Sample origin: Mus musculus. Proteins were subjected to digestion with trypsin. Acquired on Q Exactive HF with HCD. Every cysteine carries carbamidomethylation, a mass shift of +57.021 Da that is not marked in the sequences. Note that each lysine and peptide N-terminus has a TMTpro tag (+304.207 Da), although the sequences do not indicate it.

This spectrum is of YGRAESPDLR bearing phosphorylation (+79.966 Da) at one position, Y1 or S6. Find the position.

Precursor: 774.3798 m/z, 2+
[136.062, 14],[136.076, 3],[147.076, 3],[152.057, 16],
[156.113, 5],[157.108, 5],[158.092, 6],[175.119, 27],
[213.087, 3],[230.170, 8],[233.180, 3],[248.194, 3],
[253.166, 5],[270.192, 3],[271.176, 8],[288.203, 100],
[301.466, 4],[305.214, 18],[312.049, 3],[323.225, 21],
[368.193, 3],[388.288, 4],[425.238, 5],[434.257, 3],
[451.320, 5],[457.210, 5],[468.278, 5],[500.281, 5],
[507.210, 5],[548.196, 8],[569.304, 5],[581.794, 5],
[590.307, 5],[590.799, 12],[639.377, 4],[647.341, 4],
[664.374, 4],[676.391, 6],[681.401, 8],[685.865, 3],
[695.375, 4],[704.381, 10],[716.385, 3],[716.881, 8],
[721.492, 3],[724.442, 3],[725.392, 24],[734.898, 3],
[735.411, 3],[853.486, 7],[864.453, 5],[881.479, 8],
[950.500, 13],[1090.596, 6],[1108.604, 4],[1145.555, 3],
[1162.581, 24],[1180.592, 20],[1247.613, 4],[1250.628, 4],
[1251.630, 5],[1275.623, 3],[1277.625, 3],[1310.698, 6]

Ion(s) b1 at 468.278, b3 at 681.401 and b5 at 881.479: match for S6, no match for Y1. The modified residue is S6: YGRAES(ph)PDLR.

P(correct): 99%
Peak labels: immonium Y 136.08, y1-H2O 157.11, y1-NH3 158.09, y1 175.12, int(PD) 213.09, y2-H2O 270.19, y2-NH3 271.18, y2 288.20, intact tag 305.21, b1 468.28, y4 500.28, y5-H3PO4 569.30, b8-H3PO4++ 581.79, b3-NH3 664.37, b3 681.40, prec-H3PO4++ 725.39, b4-NH3 735.41, a5 853.49, b5-NH3 864.45, b5 881.48, b6-H3PO4 950.50, b8-H3PO4 1162.58